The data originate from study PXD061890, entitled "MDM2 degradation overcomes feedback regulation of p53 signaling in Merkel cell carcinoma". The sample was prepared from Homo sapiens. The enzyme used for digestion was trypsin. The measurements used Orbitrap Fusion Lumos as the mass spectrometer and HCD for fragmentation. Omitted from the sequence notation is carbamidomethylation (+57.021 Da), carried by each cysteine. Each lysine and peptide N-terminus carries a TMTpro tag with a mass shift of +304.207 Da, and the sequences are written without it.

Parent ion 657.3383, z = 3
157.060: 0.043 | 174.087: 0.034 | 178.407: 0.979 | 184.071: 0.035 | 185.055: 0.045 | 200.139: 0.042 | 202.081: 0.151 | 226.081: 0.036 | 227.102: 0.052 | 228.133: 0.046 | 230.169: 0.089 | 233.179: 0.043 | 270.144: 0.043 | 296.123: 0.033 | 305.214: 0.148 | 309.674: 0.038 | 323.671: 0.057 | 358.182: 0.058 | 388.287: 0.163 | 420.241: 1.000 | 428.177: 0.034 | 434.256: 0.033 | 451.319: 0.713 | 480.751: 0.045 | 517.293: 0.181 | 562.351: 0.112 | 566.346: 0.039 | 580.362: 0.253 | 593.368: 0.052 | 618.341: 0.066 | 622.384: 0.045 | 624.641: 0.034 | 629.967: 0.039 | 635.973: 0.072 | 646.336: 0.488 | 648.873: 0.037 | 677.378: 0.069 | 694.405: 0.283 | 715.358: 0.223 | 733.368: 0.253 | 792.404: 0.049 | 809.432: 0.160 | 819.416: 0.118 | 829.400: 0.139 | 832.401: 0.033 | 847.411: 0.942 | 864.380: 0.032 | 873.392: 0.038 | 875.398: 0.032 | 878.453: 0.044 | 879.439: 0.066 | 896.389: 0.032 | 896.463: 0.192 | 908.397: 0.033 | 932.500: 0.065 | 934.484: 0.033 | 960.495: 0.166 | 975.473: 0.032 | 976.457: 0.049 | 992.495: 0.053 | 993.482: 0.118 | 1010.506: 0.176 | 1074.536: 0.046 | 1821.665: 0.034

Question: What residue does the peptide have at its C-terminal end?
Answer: Lysine (K).

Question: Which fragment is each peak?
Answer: 451.319 is y1 | 580.362 is y2 | 694.405 is y3 | 809.432 is y4 | 896.463 is y5 | 1010.506 is y6 | 420.241 is b1 | 517.293 is b2 | 646.336 is b3 | 733.368 is b4 | 847.411 is b5 | 960.495 is b6 | 1074.536 is b7 | 562.351 is y2-H2O | 677.378 is y3-NH3 | 792.404 is y4-NH3 | 878.453 is y5-H2O | 879.439 is y5-NH3 | 992.495 is y6-H2O | 993.482 is y6-NH3 | 715.358 is b4-H2O | 829.400 is b5-H2O | 618.341 is a3 | 819.416 is a5 | 932.500 is a6 | 174.087 is int. SN-CO | 184.071 is int. SN-H2O | 200.139 is int. NI-CO | 202.081 is int. SN | 227.102 is int. PE | 228.133 is int. NI | 428.177 is int. PESN | 305.214 is intact tag

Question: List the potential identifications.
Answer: DPESNINSDNEK, probability 99%

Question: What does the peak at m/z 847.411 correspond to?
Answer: m/z 847.411 represents b5, namely the first 5 residues (DPESN), charge 1+.